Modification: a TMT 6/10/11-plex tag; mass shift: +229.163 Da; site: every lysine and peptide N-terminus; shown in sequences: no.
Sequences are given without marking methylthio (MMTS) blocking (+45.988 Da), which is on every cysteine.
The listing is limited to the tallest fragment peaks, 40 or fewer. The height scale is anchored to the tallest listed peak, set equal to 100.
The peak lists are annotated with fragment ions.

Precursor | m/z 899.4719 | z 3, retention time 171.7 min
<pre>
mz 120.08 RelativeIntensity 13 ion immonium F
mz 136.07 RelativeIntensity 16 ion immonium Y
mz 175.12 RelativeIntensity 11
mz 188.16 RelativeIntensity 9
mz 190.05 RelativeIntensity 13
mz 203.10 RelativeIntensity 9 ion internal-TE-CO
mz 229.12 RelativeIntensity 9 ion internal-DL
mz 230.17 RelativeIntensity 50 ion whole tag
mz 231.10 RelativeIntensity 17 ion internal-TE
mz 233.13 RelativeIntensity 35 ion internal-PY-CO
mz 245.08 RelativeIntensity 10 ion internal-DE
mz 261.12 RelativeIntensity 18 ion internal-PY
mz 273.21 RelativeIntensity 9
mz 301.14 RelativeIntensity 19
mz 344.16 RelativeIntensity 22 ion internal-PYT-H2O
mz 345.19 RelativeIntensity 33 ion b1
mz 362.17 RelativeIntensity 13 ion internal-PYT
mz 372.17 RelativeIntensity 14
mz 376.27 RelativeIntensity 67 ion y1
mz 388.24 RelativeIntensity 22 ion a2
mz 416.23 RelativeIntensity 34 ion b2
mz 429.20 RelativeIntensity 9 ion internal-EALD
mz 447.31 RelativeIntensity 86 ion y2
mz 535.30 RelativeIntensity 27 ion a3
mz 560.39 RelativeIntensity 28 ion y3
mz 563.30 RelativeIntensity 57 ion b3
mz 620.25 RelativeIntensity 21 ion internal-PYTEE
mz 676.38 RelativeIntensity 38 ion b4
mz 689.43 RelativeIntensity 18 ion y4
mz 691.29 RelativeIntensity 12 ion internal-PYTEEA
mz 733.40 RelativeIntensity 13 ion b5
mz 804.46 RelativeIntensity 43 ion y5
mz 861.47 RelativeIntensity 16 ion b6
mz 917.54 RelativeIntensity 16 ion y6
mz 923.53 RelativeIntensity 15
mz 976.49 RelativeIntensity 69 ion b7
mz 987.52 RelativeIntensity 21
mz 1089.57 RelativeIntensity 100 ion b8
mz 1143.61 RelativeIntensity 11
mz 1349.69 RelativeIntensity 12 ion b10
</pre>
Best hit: DAFLGQDLPYTEEALDEIAK - almost certain
PTMs: only the fixed ones
Formula: C116[13C]8H192N24[15N]2O40
Precursor error: -2.2 ppm
Intensity explained: 89%
Bond coverage: 15 of 19
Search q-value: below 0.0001
Source protein: Torsin-3A (Tor3a, Q5M936)
Taxon: Rattus norvegicus
Stretches of unproven order: P9-Y10, T11-A14

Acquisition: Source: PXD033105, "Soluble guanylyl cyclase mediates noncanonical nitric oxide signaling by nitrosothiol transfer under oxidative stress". Organisms in this study: Mus musculus and Rattus norvegicus. The proteins underwent trypsin digestion. Mass spectrometer used: Q Exactive HF.